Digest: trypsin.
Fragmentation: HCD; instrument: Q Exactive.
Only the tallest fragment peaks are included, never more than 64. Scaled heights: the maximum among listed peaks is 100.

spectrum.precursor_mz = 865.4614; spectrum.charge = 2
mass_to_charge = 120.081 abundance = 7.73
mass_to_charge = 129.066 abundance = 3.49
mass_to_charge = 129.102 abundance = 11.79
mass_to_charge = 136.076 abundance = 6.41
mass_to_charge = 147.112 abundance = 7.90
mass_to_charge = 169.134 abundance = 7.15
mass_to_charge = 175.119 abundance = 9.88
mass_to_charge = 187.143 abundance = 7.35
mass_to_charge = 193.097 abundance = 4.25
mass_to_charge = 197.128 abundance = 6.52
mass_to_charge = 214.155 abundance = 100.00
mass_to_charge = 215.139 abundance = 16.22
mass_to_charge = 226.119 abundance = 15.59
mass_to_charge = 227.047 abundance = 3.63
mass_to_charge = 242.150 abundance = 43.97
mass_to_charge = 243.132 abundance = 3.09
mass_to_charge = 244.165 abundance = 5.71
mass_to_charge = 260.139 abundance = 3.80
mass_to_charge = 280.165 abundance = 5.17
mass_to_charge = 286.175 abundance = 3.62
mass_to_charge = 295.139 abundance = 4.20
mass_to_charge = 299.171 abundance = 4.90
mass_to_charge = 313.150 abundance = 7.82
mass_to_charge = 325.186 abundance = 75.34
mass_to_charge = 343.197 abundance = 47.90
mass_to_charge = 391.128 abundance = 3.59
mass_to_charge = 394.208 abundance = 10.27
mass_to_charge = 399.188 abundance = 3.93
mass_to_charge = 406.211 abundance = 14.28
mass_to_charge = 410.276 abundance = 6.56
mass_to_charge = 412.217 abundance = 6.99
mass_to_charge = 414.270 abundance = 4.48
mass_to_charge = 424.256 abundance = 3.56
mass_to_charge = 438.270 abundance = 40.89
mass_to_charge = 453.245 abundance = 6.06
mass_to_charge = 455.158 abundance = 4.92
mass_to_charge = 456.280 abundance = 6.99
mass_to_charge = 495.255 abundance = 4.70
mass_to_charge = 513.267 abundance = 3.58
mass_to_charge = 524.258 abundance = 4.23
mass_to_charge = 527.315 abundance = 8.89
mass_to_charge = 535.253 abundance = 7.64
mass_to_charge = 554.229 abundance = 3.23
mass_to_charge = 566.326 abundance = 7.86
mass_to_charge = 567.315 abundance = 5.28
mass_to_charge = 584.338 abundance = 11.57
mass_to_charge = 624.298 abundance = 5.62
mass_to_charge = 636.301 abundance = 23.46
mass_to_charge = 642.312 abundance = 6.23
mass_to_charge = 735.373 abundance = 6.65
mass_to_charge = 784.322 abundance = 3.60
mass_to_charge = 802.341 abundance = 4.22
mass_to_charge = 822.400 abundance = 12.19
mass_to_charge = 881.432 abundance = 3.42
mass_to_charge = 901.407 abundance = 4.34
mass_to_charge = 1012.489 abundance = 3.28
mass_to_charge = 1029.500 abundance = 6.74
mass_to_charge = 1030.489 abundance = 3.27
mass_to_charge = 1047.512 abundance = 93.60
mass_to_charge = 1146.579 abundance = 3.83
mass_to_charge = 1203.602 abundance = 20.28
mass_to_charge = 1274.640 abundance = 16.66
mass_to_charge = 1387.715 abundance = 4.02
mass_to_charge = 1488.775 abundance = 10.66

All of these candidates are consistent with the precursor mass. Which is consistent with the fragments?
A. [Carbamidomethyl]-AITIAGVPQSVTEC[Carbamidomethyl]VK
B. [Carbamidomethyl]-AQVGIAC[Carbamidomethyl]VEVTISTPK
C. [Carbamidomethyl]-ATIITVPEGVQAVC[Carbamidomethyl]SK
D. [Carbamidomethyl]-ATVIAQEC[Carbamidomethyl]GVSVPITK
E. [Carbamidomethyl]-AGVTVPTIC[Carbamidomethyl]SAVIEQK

It is A, [Carbamidomethyl]-AITIAGVPQSVTEC[Carbamidomethyl]VK. Count of matched b and y ions: 19 for A, 3 for B, 6 for C, 2 for D and 2 for E.

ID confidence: high
Peak labels: 129.066 [b1]; 129.102 [y1-H2O]; 147.112 [y1]; 169.134 [internal VP-CO]; 187.143 [internal IT-CO]; 197.128 [internal VP]; 214.155 [a2]; 215.139 [internal IT]; 226.119 [internal PQ]; 242.150 [b2]; 286.175 [internal TIA]; 295.139 [internal PQS-H2O]; 313.150 [internal PQS]; 325.186 [b3-H2O]; 343.197 [b3]; 391.128 [internal TEC[Carbamidomethyl]]; 406.211 [y3]; 412.217 [internal VPQS]; 438.270 [b4-H2O]; 456.280 [b4]; 513.267 [internal PQSVT]; 524.258 [y9²⁺]; 527.315 [b5]; 535.253 [y4]; 566.326 [b6-H2O]; 584.338 [b6]; 636.301 [y5]; 642.312 [internal PQSVTE]; 735.373 [y6]; 822.400 [y7]; 1029.500 [y9-H2O]; 1030.489 [y9-NH3]; 1047.512 [y9]; 1146.579 [y10]; 1203.602 [y11]; 1274.640 [y12]; 1387.715 [y13]; 1488.775 [y14]